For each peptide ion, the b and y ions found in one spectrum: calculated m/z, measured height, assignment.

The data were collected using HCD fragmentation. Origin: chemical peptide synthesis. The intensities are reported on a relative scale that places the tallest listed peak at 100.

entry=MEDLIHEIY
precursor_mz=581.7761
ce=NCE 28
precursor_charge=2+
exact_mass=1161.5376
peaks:
1031.5044, Intensität 60 (y8)
981.4710, Intensität 56 (b8)
902.4618, Intensität 100 (y7)
868.3869, Intensität 76 (b7)
787.4349, Intensität 16 (y6)
739.3444, Intensität 14 (b6)
674.3508, Intensität 20 (y5)
602.2854, Intensität 5 (b5)
561.2667, Intensität 45 (y4)
491.2391, Intensität 11 (b8++)
489.2014, Intensität 12 (b4)
434.6971, Intensität 69 (b7++)
424.2078, Intensität 2 (y3)
376.1173, Intensität 37 (b3)
370.1758, Intensität 7 (b6++)
295.1652, Intensität 13 (y2)
261.0904, Intensität 72 (b2)
182.0812, Intensität 75 (y1)

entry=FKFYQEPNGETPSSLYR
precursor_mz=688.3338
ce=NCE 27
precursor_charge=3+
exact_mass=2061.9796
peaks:
1341.6110, Intensität 6 (b11)
1240.5634, Intensität 6 (b10)
1220.5906, Intensität 3 (y11)
1123.5378, Intensität 3 (y10)
1111.5208, Intensität 3 (b9)
1054.4993, Intensität 4 (b8)
1009.4949, Intensität 7 (y9)
952.4734, Intensität 3 (y8)
843.4036, Intensität 17 (b6)
823.4308, Intensität 27 (y7)
722.3832, Intensität 100 (y6)
714.3610, Intensität 7 (b5)
675.3203, Intensität 2 (y12++)
671.3091, Intensität 8 (b11++)
625.3304, Intensität 15 (y5)
620.7853, Intensität 4 (b10++)
610.7990, Intensität 16 (y11++)
586.3024, Intensität 3 (b4)
556.2640, Intensität 3 (b9++)
538.2984, Intensität 8 (y4)
451.2664, Intensität 2 (y3)
423.2391, Intensität 4 (b3)
412.2191, Intensität 14 (y7++)
361.6952, Intensität 51 (y6++)
338.1823, Intensität 3 (y2)
276.1707, Intensität 11 (b2)
175.1190, Intensität 3 (y1)

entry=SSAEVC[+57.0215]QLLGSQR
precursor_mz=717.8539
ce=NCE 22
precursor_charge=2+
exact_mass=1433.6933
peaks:
1260.6365, Intensität 2 (y11)
1189.5994, Intensität 4 (y10)
1132.5303, Intensität 2 (b11)
1060.5568, Intensität 18 (y9)
1045.4983, Intensität 4 (b10)
988.4768, Intensität 15 (b9)
961.4884, Intensität 49 (y8)
875.3928, Intensität 13 (b8)
801.4577, Intensität 16 (y7)
762.3087, Intensität 6 (b7)
673.3992, Intensität 18 (y6)
634.2501, Intensität 6 (b6)
630.8219, Intensität 14 (y11++)
595.3033, Intensität 6 (y10++)
560.3151, Intensität 39 (y5)
530.7820, Intensität 5 (y9++)
481.2478, Intensität 4 (y8++)
474.2195, Intensität 28 (b5)
447.2310, Intensität 100 (y4)
390.2096, Intensität 20 (y3)
375.1510, Intensität 34 (b4)
303.1775, Intensität 10 (y2)
246.1084, Intensität 6 (b3)
175.1190, Intensität 8 (y1)
175.0713, Intensität 3 (b2)

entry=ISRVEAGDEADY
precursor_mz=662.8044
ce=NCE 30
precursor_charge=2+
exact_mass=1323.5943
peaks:
1211.5175, Intensität 7 (y11)
1143.5277, Intensität 86 (b11)
1028.5007, Intensität 84 (b10)
957.4636, Intensität 82 (b9)
828.4210, Intensität 67 (b8)
713.3940, Intensität 17 (b7)
656.3726, Intensität 35 (b6)
585.3355, Intensität 45 (b5)
572.2675, Intensität 20 (b11++)
514.7540, Intensität 11 (b10++)
479.2354, Intensität 44 (b9++)
456.2929, Intensität 11 (b4)
414.7141, Intensität 24 (b8++)
368.1452, Intensität 8 (y3)
357.2245, Intensität 11 (b3)
297.1081, Intensität 97 (y2)
201.1234, Intensität 11 (b2)
182.0812, Intensität 100 (y1)

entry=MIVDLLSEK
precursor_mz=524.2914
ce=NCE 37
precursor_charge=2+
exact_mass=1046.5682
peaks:
916.5350, Intensität 17 (y8)
803.4509, Intensität 100 (y7)
704.3825, Intensität 49 (y6)
589.3555, Intensität 47 (y5)
476.2715, Intensität 36 (y4)
459.2272, Intensität 2 (b4)
363.1874, Intensität 96 (y3)
344.2002, Intensität 2 (b3)
276.1554, Intensität 19 (y2)
245.1318, Intensität 52 (b2)
147.1128, Intensität 22 (y1)

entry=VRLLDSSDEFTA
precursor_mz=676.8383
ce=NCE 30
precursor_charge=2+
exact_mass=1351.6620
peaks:
1162.5739, Intensität 58 (b10)
1015.5055, Intensität 100 (b9)
886.4629, Intensität 36 (b8)
771.4359, Intensität 6 (b7)
684.4039, Intensität 6 (b6)
632.3144, Intensität 22 (b11++)
597.3719, Intensität 17 (b5)
581.7906, Intensität 4 (b10++)
508.2564, Intensität 8 (b9++)
482.3449, Intensität 7 (b4)
443.7351, Intensität 8 (b8++)
338.1711, Intensität 5 (y3)
256.1768, Intensität 5 (b2)
191.1026, Intensität 61 (y2)

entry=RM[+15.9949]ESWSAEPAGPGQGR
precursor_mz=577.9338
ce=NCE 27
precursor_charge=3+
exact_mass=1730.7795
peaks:
1218.5208, Intensität 2 (b11)
1161.4994, Intensität 1 (b10)
993.4095, Intensität 54 (b8)
939.4643, Intensität 1 (y10)
868.4272, Intensität 4 (y9)
864.3669, Intensität 32 (b7)
793.3298, Intensität 17 (b6)
739.3846, Intensität 99 (y8)
706.2977, Intensität 12 (b5)
642.3318, Intensität 19 (y7)
609.7640, Intensität 2 (b11++)
581.2533, Intensität 2 (b10++)
571.2947, Intensität 39 (y6)
545.7347, Intensität 3 (b9++)
520.2184, Intensität 4 (b4)
514.2732, Intensität 24 (y5)
497.2084, Intensität 6 (b8++)
434.7172, Intensität 2 (y9++)
433.1864, Intensität 2 (b3)
432.6871, Intensität 3 (b7++)
417.2205, Intensität 3 (y4)
397.1685, Intensität 3 (b6++)
370.1959, Intensität 100 (y8++)
353.6525, Intensität 2 (b5++)
321.6695, Intensität 1 (y7++)
286.1510, Intensität 6 (y6++)
257.6403, Intensität 8 (y5++)
232.1404, Intensität 3 (y2)

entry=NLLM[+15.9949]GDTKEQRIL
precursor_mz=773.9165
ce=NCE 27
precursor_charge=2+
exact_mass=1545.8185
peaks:
1319.6987, Intensität 23 (y11)
1206.6147, Intensität 57 (y10)
1059.5793, Intensität 60 (y9)
1018.4874, Intensität 15 (b9)
1002.5579, Intensität 14 (y8)
887.5309, Intensität 35 (y7)
786.4832, Intensität 12 (y6)
716.8951, Intensität 31 (y12++)
708.3692, Intensität 35 (b12++)
660.3530, Intensität 100 (y11++)
658.3882, Intensität 22 (y5)
651.8271, Intensität 20 (b11++)
603.8110, Intensität 32 (y10++)
529.3456, Intensität 25 (y4)
488.2537, Intensität 19 (b4)
401.2871, Intensität 9 (y3)
341.2183, Intensität 43 (b3)
228.1343, Intensität 60 (b2)

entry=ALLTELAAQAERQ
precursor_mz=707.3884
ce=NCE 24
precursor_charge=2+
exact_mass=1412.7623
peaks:
1267.7004, Intensität 5 (b12)
1229.6484, Intensität 14 (y11)
1116.5643, Intensität 47 (y10)
1111.5994, Intensität 8 (b11)
1015.5167, Intensität 31 (y9)
982.5568, Intensität 12 (b10)
911.5197, Intensität 13 (b9)
886.4741, Intensität 53 (y8)
783.4611, Intensität 22 (b8)
773.3900, Intensität 95 (y7)
712.4240, Intensität 38 (b7)
702.3529, Intensität 100 (y6)
641.3868, Intensität 40 (b6)
634.3539, Intensität 46 (b12++)
631.3158, Intensität 52 (y5)
615.3279, Intensität 18 (y11++)
558.7858, Intensität 8 (y10++)
528.3028, Intensität 42 (b5)
508.2620, Intensität 2 (y9++)
503.2572, Intensität 48 (y4)
432.2201, Intensität 31 (y3)
399.2602, Intensität 26 (b4)
303.1775, Intensität 34 (y2)
298.2125, Intensität 35 (b3)
185.1284, Intensität 44 (b2)
147.0764, Intensität 5 (y1)

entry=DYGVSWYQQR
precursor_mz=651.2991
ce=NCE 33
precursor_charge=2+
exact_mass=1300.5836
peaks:
1023.5007, Intensität 34 (y8)
966.4792, Intensität 8 (y7)
867.4108, Intensität 100 (y6)
780.3787, Intensität 25 (y5)
594.2994, Intensität 27 (y4)
522.2195, Intensität 1 (b5)
435.1874, Intensität 3 (b4)
431.2361, Intensität 10 (y3)
336.1190, Intensität 53 (b3)
303.1775, Intensität 6 (y2)
279.0975, Intensität 35 (b2)
175.1190, Intensität 8 (y1)